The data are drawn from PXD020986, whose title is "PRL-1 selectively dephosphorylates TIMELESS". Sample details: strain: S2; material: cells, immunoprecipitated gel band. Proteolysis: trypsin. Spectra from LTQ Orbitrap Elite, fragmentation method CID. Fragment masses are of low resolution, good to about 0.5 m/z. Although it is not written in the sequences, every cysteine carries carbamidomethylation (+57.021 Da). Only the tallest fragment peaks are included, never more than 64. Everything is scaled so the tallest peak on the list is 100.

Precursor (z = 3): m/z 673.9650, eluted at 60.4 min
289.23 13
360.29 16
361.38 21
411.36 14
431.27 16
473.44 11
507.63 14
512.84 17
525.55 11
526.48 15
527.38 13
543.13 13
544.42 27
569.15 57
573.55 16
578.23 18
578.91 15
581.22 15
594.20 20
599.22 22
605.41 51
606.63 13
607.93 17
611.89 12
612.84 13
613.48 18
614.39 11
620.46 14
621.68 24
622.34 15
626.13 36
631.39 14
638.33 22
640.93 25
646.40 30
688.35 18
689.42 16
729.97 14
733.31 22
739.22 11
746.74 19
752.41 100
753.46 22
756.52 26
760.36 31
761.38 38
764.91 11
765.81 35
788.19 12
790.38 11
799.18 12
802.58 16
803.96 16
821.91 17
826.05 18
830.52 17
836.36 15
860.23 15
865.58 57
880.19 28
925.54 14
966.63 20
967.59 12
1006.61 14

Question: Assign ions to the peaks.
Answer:
* 752.41 = y6
* 865.58 = y7
* 605.41 = y5
* 626.13 = b11-H2O 2+
* 765.81 = b13 2+
* 880.19 = b15 2+
* 544.42 = b5
* 753.46 = y6 M+1
* 361.38 = y3
* 966.63 = y8
* 830.52 = b14 2+
* 360.29 = b3
* 925.54 = b8
* 631.39 = b6
* 289.23 = b2
* 967.59 = y8 M+1
* 739.22 = y12 2+

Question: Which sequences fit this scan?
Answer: CQALASFM[+15.9949]ETLM[+15.9949]DEVSR
Conf.: high

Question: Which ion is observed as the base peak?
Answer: The peak at m/z 752.41 comes from y6, that is, the last 6 residues (MDEVSR), charge 1+.

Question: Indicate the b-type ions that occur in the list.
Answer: b2, b3, b5, b6, b8, b13, b14 and b15.

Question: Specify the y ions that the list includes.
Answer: y3, y5, y6, y7, y8 and y12.